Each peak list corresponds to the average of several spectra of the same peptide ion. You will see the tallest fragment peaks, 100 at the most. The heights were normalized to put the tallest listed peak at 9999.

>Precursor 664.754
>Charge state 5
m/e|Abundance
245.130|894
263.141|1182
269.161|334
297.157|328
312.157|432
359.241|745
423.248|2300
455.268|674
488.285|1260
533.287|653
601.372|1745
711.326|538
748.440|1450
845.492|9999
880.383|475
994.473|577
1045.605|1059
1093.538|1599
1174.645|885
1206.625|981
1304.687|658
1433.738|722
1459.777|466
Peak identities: y3 +AIR (359.24); y4 +E (488.29); y5 +L (601.37); y6 +F (748.44); y7 +P (845.49); y7++ (423.25); y9 +SL (1045.61); y10 +E (1174.65); y13 +GDI (1459.78); b13 (1304.69); b14 +E (1433.74); PF internal (245.13)
Top hit: VLEGGEGHDVVLVEIGGTVGDIESLPFLEAIR (confidence 90%)
Modifications: none
Theoretical neutral mass: 3318.7347 Da
Intensity explained: 74%
Bonds covered: 10 of 31
Source protein: CTP synthase (pyrG, P0A7E5)
Protein positions: 127-158
Taxon: Escherichia coli

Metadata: The origin of the sample is Escherichia coli. Which fragmentation method? HCD.